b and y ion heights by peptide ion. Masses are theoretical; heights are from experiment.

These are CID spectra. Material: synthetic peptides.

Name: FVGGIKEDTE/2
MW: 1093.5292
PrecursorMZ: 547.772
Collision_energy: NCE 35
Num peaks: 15
247.144 22 b2+
249.108 3 y2+
304.166 2 b3+
361.187 2 b4+
424.703 1 y8++
474.271 15 b5+
493.178 1 y4+
602.366 1 b6+
621.273 14 y5+
731.409 2 b7+
734.357 4 y6+
791.378 5 y7+
846.436 5 b8+
848.400 100 y8+
947.468 15 y9+

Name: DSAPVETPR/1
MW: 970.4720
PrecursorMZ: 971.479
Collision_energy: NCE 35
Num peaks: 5
373.219 6 y3+
698.383 4 y6+
700.315 1 b7+
769.420 3 y7+
856.452 100 y8+

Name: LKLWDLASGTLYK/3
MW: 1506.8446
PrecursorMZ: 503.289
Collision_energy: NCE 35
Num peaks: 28
242.186 9 b2+
310.176 6 y2+
328.692 7 b5++
334.684 21 y6++
355.270 2 b3+
370.203 25 y7++
385.234 42 b6++
420.753 99 b7++
423.260 4 y3+
426.745 5 y8++
464.269 32 b8++
484.258 7 y9++
492.779 7 b9++
524.308 8 y4+
541.350 11 b4+
543.303 4 b10++
577.298 3 y10++
581.329 35 y5+
599.845 5 b11++
633.840 10 y11++
656.377 24 b5+
668.361 100 y6+
681.377 7 b12++
697.888 3 y12++
739.398 33 y7+
769.461 24 b6+
840.498 16 b7+
852.483 1 y8+

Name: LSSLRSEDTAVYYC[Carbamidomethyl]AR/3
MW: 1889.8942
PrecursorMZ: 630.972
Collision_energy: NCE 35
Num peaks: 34
246.156 1 y2+
285.129 1 y4++
366.660 18 y5++
387.211 1 b7++
406.187 20 y3+
416.195 15 y6++
444.725 3 b8++
451.713 2 y7++
495.249 4 b9++
502.237 1 y8++
530.767 43 b10++
557.341 8 b5+
559.750 4 y9++
569.250 59 y4+
580.301 67 b11++
624.272 2 y10++
644.373 2 b6+
661.833 39 b12++
732.313 100 y5+
743.365 11 b13++
745.838 2 y12++
773.415 3 b7+
802.380 2 y13++
823.380 4 b14++
831.382 31 y6+
845.896 16 y14++
858.898 7 b15++
888.442 3 b8+
889.412 4 y15++
902.419 4 y7+
989.490 3 b9+
1060.527 20 b10+
1159.595 11 b11+
1322.659 1 b12+

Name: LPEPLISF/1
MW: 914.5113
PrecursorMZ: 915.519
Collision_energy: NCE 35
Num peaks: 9
340.187 12 b3+
366.202 7 y3+
437.239 43 b4+
550.324 61 b5+
576.339 83 y5+
663.408 100 b6+
705.382 5 y6+
750.440 35 b7+
802.435 9 y7+

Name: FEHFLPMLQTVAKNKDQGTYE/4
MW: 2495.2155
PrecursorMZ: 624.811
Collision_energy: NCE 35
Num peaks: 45
277.118 2 b2+
311.124 9 y2+
337.668 4 b5++
386.195 7 b6++
414.177 6 b3+
451.715 31 b7++
469.193 2 y4+
477.712 4 y8++
494.579 29 y13+++
508.257 41 b8++
514.943 2 b13+++
532.274 28 y14+++
541.759 2 y9++
552.957 5 b14+++
561.246 7 b4+
572.286 43 b9++
575.954 12 y15+++
577.278 23 y10++
595.655 5 b15+++
597.251 7 y5+
608.305 17 y16+++
633.998 3 b16+++
646.000 4 y17+++
672.344 19 b11++
674.330 27 b5+
676.684 5 b17+++
677.336 49 y12++
695.022 4 y18+++
695.691 2 b18+++
707.863 12 b12++
712.278 10 y6+
729.374 26 b19+++
740.709 6 y19+++
741.365 100 y13++
771.382 13 b6+
783.723 93 y20+++
797.907 33 y14++
828.932 18 b14++
840.373 2 y7+
863.427 41 y15++
902.423 29 b7+
911.954 12 y16++
954.416 2 y8+
1015.507 8 b8+
1143.566 2 b9+

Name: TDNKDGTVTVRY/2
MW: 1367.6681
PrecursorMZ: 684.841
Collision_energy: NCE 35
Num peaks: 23
217.082 3 b2+
316.138 4 b6++
331.125 3 b3+
338.182 7 y2+
437.251 6 y3+
455.735 1 y8++
459.220 5 b4+
516.254 1 b10++
519.783 10 y9++
538.298 28 y4+
574.247 18 b5+
576.804 100 y10++
594.304 20 b11++
631.268 4 b6+
634.318 10 y11++
637.367 15 y5+
732.316 2 b7+
738.414 5 y6+
795.436 43 y7+
831.384 5 b8+
910.463 60 y8+
1031.500 3 b10+
1038.558 8 y9+

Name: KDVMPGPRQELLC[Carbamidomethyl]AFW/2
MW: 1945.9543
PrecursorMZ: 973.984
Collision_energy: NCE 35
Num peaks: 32
343.198 2 b3+
352.166 4 y2+
474.238 8 b4+
571.291 1 b5+
583.233 3 y4+
626.329 2 b11++
628.312 1 b6+
682.871 4 b12++
688.843 2 y11++
696.317 2 y5+
725.365 1 b7+
737.369 6 y12++
762.887 17 b13++
798.405 31 b14++
802.889 2 y13++
809.401 2 y6+
852.423 4 y14++
871.939 100 b15++
881.466 4 b8+
909.937 4 y15++
938.444 2 y7+
1009.525 3 b9+
1138.567 8 b10+
1251.651 9 b11+
1319.656 3 y10+
1364.735 22 b12+
1376.678 4 y11+
1473.731 40 y12+
1595.803 4 b14+
1604.771 5 y13+
1703.840 4 y14+
1818.867 2 y15+